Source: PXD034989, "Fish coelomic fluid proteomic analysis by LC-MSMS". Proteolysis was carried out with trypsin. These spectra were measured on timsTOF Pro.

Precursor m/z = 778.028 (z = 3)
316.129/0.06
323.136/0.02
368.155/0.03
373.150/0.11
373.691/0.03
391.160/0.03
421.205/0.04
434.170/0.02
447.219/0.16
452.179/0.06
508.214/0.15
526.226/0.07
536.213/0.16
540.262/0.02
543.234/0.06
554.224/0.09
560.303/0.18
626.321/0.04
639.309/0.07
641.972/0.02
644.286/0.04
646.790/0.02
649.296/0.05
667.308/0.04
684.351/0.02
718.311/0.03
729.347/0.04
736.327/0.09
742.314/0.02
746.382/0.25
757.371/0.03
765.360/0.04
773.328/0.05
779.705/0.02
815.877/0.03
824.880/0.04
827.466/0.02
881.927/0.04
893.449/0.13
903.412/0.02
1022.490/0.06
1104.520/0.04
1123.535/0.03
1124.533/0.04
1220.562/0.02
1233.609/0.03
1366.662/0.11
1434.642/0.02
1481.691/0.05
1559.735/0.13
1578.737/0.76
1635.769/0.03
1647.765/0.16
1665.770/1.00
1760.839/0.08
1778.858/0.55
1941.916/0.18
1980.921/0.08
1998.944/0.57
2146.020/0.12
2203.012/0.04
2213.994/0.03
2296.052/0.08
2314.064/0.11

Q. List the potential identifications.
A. EGFGYLSPDDKTEFWLGNEK
ID confidence: 99%

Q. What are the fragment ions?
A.
m/z 316.129: b3-H2O
m/z 373.150: b4-H2O
m/z 373.691: y6²⁺
m/z 391.160: b4
m/z 421.205: internal-GYLS
m/z 447.219: y4
m/z 526.226: a5
m/z 536.213: b5-H2O
m/z 554.224: b5
m/z 560.303: y5
m/z 626.321: y10²⁺
m/z 639.309: a6
m/z 646.790: b12-H2O²⁺
m/z 649.296: b6-H2O
m/z 667.308: b6
m/z 729.347: y6-NH3
m/z 736.327: b7-H2O
m/z 746.382: y6
m/z 824.880: y14-NH3²⁺
m/z 893.449: y7
m/z 1022.490: y8
m/z 1123.535: y9
m/z 1124.533: y9+i
m/z 1366.662: y11
m/z 1481.691: y12
m/z 1578.737: y13
m/z 1647.765: y14-H2O
m/z 1665.770: y14
m/z 1760.839: y15-H2O
m/z 1778.858: y15
m/z 1941.916: y16
m/z 1980.921: y17-H2O
m/z 1998.944: y17
m/z 2146.020: y18
m/z 2203.012: y19

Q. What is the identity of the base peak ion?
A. The ion y14 gives the peak at m/z 1665.770; it corresponds to the last 14 residues (SPDDKTEFWLGNEK), charge 1+.

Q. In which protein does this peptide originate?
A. Fibrinogen gamma chain-like (LOC113108508, A0A6P6Q5K3, Carassius auratus), residues 234 to 253 (other genes whose proteins hold it: 7).